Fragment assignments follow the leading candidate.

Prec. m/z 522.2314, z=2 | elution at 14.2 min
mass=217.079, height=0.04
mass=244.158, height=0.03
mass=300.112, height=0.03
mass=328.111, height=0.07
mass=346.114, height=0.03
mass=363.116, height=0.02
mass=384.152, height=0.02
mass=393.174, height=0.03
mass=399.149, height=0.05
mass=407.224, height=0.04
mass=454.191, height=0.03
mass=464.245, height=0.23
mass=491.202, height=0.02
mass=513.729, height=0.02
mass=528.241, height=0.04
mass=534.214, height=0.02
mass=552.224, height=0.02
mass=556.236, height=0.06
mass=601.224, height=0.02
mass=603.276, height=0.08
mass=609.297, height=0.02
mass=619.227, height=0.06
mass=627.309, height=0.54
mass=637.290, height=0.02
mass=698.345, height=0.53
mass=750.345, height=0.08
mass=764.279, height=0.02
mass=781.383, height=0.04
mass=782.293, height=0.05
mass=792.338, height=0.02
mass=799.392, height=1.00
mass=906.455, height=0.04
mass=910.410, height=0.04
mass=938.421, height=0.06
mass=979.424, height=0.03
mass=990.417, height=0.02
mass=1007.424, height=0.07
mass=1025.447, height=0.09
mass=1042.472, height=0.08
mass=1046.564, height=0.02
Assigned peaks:
m/z 407.224: y3
m/z 464.245: y4
m/z 627.309: y5
m/z 698.345: y6
m/z 799.392: y7
m/z 781.383: y7-H2O
m/z 328.111: b3-H2O
m/z 399.149: b4-H2O
m/z 619.227: b6-H2O
m/z 782.293: b7-H2O
m/z 217.079: a2
m/z 384.152: internal-YGY
m/z 393.174: internal-TAYG
Top candidate: DETAYGYPK
Match confidence: high
Modifications: none | Formula: C47H66N10O17 | Precursor error: -12.0 ppm | Explained intensity: 72% | Backbone bonds with an ion: 5 of 8 | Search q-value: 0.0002 | Protein: Guanine nucleotide-binding protein subunit beta-like protein (PDIGIT_LOCUS3301, A0A9W4U5K9) | Protein positions: 48-56 | Protein's organism: Periconia digitata | Order taken from the database: D1-E2, Y7-K9

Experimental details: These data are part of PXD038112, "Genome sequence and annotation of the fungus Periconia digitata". The sample comes from Periconia digitata. Conditions of this sample: strain: Y3 (CNCM I-4278); material: mycelium. Proteins were proteolysed with trypsin. Run on timsTOF Pro.